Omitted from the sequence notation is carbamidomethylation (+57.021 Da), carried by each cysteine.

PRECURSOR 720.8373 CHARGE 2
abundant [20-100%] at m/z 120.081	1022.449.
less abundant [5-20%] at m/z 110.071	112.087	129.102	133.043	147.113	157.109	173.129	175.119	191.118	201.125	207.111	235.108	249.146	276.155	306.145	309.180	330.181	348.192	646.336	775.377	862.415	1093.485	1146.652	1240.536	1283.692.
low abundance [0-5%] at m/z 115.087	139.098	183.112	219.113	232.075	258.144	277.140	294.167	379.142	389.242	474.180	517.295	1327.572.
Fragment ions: 120.081 (Imm-F), 1022.449 (y8), 862.415 (y7), 1093.485 (y9), 330.181 (b3-18), 133.043 (Imm-C(cam)), 147.113 (y1), 201.125 (b2), 207.111 (int SF-28), 173.129 (a2), 191.118 (int FA-28), 235.108 (int SF), 129.102 (y1-18), 276.155 (y2), 646.336 (y5), 348.192 (b3), 1240.536 (y10), 775.377 (y6), 306.145 (int SFA), 1327.572 (y11), 517.295 (y4), 258.144 (y2-18), 389.242 (y3), 379.142 (int FAC), 232.075 (int AC), 219.113 (int FA), 474.180 (int SEEQ), 183.112 (b2-18)
Ranking:
#1 LSFACSEEQIEK 99%
Modifications: only the fixed ones | Intensity explained: 79% | Cleavages seen: 11 of 11

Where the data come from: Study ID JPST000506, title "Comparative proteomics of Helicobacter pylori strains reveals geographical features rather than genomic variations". Recorded for this sample: organism: Helicobacter pylori. The protease used was trypsin.